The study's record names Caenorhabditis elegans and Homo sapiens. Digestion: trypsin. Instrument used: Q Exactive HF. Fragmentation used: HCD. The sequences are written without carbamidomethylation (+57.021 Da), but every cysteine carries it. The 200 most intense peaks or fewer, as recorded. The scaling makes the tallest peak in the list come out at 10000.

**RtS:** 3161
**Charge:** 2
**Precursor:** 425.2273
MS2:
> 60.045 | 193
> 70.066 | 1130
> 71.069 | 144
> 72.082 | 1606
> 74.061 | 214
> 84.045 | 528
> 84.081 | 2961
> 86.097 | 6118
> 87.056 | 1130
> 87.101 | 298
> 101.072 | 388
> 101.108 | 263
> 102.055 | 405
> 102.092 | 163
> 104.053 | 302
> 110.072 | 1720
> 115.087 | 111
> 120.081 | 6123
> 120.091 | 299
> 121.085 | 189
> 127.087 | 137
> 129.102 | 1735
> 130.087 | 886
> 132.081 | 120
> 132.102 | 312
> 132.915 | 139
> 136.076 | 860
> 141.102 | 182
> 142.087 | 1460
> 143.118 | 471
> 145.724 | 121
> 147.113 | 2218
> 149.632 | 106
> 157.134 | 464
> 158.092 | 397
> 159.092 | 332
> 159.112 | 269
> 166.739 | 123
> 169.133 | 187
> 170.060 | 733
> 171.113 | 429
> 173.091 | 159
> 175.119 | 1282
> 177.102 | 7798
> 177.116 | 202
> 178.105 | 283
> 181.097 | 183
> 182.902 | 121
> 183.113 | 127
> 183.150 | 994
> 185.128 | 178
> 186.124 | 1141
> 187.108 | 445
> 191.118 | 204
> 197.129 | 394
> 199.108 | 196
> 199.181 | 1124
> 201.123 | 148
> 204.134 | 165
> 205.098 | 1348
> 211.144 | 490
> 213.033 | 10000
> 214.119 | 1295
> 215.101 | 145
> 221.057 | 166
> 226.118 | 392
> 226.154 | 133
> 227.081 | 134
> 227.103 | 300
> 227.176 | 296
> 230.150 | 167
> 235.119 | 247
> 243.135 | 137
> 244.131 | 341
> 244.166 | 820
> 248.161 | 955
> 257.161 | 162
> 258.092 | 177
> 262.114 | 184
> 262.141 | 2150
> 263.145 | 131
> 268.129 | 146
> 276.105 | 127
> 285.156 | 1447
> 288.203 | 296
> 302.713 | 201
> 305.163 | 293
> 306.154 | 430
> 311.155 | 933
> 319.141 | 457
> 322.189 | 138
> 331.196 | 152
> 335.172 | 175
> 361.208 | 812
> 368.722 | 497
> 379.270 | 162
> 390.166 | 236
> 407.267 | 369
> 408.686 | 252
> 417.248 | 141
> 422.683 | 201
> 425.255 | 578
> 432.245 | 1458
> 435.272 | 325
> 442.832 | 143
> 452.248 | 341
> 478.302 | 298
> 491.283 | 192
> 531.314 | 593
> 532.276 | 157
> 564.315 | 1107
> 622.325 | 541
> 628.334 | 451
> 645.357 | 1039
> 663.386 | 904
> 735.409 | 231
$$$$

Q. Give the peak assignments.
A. 147.113 y1; 262.141 y2; 361.208 y3; 432.245 y4; 531.314 y5; 645.357 y6; 205.098 b2; 319.141 b3; 129.102 y1-H2O; 130.087 y1-NH3; 244.131 y2-H2O; 628.334 y6-NH3; 177.102 a2; 285.156 internal-NVA; 72.082 immonium V; 84.081 immonium K-NH3; 87.056 immonium N; 101.108 immonium K; 120.081 immonium F; 121.085 immonium F isotope; 178.105 a2 isotope; 263.145 y2 isotope

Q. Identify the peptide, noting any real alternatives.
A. GFNVAVDK
Posterior probability: 99%